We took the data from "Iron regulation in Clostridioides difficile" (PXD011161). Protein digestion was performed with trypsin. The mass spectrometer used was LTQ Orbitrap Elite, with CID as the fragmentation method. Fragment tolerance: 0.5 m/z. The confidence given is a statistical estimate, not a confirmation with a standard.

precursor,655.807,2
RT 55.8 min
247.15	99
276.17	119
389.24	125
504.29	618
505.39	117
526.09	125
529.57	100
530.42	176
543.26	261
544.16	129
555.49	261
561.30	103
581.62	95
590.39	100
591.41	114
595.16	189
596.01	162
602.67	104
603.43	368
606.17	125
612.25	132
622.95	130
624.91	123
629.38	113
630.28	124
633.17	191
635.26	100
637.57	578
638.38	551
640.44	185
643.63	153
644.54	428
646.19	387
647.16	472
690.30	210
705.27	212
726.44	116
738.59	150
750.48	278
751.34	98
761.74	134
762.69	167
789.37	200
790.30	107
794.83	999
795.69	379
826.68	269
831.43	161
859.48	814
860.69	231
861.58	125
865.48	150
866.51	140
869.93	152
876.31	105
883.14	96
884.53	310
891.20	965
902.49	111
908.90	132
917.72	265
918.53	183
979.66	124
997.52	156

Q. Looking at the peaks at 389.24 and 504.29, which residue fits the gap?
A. A difference of 115.05 is observed; it matches aspartate (D), residue mass 115.03.

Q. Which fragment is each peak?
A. 276.17 (y2), 389.24 (y3), 504.29 (y4), 505.39 (y4 13C), 526.09 (y9^2+), 543.26 (b5-H2O), 561.30 (b5), 591.41 (y10^2+), 603.43 (y5), 647.16 (prec-H2O^2+), 690.30 (b6-H2O), 750.48 (y6), 751.34 (y6 13C), 789.37 (b7-H2O), 790.30 (b7-H2O 13C), 865.48 (y7), 979.66 (y8)

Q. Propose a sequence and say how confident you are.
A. EMANDFVDITR (very strong)